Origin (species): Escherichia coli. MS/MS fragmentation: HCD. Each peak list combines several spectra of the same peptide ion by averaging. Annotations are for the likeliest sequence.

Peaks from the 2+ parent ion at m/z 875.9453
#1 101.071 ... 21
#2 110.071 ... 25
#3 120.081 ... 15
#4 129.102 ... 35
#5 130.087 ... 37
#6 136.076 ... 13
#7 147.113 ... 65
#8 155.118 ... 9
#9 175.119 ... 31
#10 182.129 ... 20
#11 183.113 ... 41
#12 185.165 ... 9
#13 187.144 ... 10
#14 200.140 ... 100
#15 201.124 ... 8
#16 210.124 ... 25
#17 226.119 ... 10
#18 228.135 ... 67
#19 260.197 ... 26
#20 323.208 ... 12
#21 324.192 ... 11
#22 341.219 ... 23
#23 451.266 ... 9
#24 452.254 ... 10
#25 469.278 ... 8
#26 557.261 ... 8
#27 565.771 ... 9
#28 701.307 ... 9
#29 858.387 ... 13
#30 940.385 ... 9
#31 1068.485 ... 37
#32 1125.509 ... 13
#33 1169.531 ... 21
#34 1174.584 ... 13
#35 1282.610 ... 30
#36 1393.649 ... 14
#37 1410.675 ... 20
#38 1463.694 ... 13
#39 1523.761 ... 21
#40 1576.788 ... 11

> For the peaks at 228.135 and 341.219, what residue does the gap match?
That is a gap of 113.084, so it matches leucine or isoleucine (L/I) (residue mass 113.084).

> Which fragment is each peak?
y1	147.113
y2	260.197
y9	1068.485
y10	1169.531
y11	1282.610
y12	1410.675
y13	1523.761
b2	228.135
b3	341.219
b4	469.278
b10	1174.584
y1-H2O	129.102
y1-NH3	130.087
y12-NH3	1393.649
b2-H2O	210.124
b3-H2O	323.208
b3-NH3	324.192
b4-H2O	451.266
b4-NH3	452.254
a1	101.071
a2	200.140
int. PQ	226.119

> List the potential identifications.
QVIQLTPQEDESTLK plus a sodium ion in place of a proton (+21.982 Da), site not determined
Probability: 99%